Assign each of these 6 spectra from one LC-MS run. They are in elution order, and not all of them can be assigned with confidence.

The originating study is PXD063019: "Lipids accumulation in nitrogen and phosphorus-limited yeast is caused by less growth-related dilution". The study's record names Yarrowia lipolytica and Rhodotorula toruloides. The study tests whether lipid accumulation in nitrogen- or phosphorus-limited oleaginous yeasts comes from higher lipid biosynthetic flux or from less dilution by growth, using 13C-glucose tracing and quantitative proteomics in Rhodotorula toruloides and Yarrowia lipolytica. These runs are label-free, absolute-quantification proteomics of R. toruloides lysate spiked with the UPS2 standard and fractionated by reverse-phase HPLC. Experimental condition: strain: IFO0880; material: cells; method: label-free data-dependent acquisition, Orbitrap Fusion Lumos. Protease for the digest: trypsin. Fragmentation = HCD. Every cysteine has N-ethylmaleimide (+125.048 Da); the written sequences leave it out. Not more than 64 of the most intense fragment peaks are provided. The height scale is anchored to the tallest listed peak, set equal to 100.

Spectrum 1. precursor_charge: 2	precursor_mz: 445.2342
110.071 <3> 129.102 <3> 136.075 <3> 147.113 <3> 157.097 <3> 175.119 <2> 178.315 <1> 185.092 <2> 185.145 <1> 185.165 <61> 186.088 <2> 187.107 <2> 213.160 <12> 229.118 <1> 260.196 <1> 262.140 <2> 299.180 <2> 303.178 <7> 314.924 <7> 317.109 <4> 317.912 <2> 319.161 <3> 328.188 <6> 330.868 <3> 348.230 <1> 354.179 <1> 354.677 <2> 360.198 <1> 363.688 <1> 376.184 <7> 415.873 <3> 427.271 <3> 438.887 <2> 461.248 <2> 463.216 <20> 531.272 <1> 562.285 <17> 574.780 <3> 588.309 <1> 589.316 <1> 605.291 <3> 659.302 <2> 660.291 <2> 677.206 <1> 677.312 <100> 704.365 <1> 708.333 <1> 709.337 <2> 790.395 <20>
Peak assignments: 147.113 y1, 262.140 y2, 319.161 y3, 376.184 y4, 463.216 y5, 562.285 y6, 677.312 y7, 790.395 y8, 213.160 b2, 328.188 b3, 129.102 y1-H2O, 659.302 y7-H2O, 660.291 y7-NH3, 185.165 a2, 187.107 int. VS, 229.118 int. ID, 317.109 int. SGGD
First choice: VIDVSGGDK
Match confidence: very high

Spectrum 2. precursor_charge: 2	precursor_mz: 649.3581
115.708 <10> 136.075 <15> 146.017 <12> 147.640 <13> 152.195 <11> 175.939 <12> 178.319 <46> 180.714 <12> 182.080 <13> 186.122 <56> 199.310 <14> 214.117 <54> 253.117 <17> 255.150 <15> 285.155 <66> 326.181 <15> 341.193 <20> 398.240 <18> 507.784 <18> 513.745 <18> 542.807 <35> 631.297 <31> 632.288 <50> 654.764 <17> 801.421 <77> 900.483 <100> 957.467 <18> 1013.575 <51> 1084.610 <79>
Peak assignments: 341.193 y3, 801.421 y7, 900.483 y8, 1013.575 y9, 1084.610 y10, 542.807 y10^2+, 214.117 b2, 285.155 b3, 398.240 b4, 186.122 a2
First choice: NVAIVGH[Oxidation]LHHGK
Match confidence: very low
Other contenders: NVAIVGHLH[Oxidation]HGK (very low)

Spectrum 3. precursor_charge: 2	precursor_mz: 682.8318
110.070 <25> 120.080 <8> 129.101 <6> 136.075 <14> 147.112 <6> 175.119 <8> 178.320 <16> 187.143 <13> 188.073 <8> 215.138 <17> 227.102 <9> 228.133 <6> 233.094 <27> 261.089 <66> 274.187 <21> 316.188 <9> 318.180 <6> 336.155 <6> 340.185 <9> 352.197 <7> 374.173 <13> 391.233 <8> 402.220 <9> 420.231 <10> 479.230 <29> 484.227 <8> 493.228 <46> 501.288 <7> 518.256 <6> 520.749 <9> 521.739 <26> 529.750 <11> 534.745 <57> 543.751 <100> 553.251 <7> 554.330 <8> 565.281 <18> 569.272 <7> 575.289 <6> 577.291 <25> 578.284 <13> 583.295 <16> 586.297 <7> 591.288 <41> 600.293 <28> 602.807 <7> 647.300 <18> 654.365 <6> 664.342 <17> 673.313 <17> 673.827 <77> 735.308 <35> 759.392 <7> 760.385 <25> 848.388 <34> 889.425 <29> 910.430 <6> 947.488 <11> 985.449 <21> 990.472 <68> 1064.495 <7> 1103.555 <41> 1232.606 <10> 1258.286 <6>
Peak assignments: 175.119 y1, 274.187 y2, 518.256 y4, 647.300 y5, 760.385 y6, 889.425 y7, 990.472 y8, 1103.555 y9, 1232.606 y10, 261.089 b2, 374.173 b3, 233.094 a2, 673.313 p-H2O^2+
First choice: MEITELEEDVR picked at isotope +1
Match confidence: high

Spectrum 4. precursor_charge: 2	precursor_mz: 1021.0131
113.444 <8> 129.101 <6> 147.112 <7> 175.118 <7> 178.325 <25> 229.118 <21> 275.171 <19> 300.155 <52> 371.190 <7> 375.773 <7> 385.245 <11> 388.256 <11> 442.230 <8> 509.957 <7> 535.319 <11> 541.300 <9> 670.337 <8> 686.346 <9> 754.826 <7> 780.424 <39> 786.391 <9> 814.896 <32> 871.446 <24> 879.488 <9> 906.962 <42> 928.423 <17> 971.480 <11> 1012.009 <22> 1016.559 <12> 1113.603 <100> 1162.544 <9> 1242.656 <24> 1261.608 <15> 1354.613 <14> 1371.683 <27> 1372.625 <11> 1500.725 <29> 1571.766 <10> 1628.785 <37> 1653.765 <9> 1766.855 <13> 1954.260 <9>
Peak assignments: 147.112 y1, 275.171 y2, 388.256 y3, 535.319 y4, 780.424 y7, 879.488 y8, 1016.559 y9, 1113.603 y10, 1242.656 y11, 1371.683 y12, 686.346 y12^2+, 1500.725 y13, 1571.766 y14, 786.391 y14^2+, 1628.785 y15, 814.896 y15^2+, 871.446 y16^2+, 906.962 y17^2+, 971.480 y18^2+, 229.118 b2, 300.155 b3, 541.300 b6, 670.337 b7, 928.423 b9, 1162.544 b11, 1261.608 b12, 1653.765 b16, 1766.855 b17, 129.101 y1-H2O, 1012.009 p-H2O^2+, 371.190 int. EALG
First choice: VEALGAEEEPHVSSAFLQK
Match confidence: very high

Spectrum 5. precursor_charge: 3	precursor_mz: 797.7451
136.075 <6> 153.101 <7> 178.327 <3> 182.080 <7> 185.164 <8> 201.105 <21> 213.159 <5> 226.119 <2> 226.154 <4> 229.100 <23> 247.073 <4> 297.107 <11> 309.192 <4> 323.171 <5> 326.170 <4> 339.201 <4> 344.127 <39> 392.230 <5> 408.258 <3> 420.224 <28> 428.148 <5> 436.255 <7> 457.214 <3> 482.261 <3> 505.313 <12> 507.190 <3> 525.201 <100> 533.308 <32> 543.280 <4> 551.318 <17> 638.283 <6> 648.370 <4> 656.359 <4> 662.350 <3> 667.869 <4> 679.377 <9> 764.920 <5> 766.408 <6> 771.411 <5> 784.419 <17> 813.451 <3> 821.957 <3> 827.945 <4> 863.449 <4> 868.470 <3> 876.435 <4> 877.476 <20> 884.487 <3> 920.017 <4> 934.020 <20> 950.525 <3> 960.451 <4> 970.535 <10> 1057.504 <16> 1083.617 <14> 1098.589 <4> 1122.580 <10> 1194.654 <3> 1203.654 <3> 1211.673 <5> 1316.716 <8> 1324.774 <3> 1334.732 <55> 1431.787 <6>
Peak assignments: 182.080 y1, 297.107 y2, 428.148 y3, 525.201 y4, 638.283 y5, 960.451 y8, 1057.504 y9, 213.159 b2, 543.280 b6, 656.359 b7, 784.419 b8, 1334.732 b13, 667.869 b13^2+, 1431.787 b14, 764.920 b15^2+, 813.451 b16^2+, 877.476 b17^2+, 934.020 b18^2+, 507.190 y4-H2O, 766.408 b8-H2O, 1316.716 b13-H2O, 868.470 b17-H2O^2+, 185.164 a2, 201.105 int. PM-CO, 226.119 int. QP, 226.154 int. PK, 229.100 int. PM, 247.073 int. MD, 323.171 int. PPQ, 326.170 int. PEV, 339.201 int. IQP, 344.127 int. PMD, 420.224 int. PPPQ, 436.255 int. PPQI, 457.214 int. IPMD, 533.308 int. PPPQI, 551.318 int. PKPEV, 648.370 int. PKPEVP, 136.075 Imm-Y
First choice: LVGDGTIQPKPEVPPPQIPMDY
Match confidence: very high

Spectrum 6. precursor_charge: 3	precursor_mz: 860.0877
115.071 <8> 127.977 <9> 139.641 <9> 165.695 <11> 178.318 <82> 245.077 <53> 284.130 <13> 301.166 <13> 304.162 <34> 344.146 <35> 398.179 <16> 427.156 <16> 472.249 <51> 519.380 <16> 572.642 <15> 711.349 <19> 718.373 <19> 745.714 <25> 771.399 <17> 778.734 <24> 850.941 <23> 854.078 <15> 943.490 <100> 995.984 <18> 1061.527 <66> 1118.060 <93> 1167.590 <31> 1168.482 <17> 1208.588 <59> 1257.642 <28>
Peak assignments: 304.162 y2, 718.373 y6, 943.490 y8, 472.249 y8^2+, 1257.642 y12, 771.399 y14^2+, 1061.527 y19^2+, 1118.060 y20^2+, 745.714 y20^3+, 1167.590 y21^2+, 778.734 y21^3+, 245.077 b2, 344.146 b3, 398.179 b7^2+, 995.984 y18-NH3^2+, 854.078 p-H2O^3+
First choice: DEVLNH[Oxidation]AIEFHGSGIPQLSVDER
Match confidence: very low
Other contenders: DEVLNHAIEFH[Oxidation]GSGIPQLSVDER (very low)